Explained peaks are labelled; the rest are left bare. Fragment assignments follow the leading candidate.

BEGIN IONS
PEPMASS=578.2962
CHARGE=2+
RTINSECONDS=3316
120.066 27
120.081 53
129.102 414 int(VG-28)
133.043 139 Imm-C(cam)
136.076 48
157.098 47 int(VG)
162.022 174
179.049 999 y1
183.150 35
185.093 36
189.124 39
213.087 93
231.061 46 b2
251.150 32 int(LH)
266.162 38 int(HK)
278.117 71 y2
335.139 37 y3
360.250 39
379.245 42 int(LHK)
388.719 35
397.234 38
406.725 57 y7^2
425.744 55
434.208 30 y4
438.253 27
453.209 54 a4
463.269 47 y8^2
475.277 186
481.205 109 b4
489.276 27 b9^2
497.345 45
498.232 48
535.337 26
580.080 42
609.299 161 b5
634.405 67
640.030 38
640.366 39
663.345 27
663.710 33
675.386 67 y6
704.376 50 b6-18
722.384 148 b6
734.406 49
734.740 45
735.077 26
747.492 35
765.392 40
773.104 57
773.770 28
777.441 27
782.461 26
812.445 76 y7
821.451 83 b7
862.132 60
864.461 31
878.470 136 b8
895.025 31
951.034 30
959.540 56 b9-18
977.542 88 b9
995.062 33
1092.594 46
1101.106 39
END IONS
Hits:
* DDLHKIVGVC[Carbamidomethyl] (0.99)
Mods: carbamidomethylation on C10 | Share of listed intensity explained: 62% | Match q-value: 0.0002 | Species: Trichoplusia ni | Neutral mass: 1154.578 Da

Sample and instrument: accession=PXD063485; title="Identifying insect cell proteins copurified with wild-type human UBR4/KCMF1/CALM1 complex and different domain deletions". Sample from Trichoplusia ni. Conditions of this sample: strain: High Five cells; material: purified recombinant human UBR4/KCMF1/CALM1 complex with copurified insect proteins; extract: HisTrap affinity and size-exclusion purification. Digestion of the proteins employed Asp-N. Spectra from Orbitrap Exploris 480, fragmentation method HCD.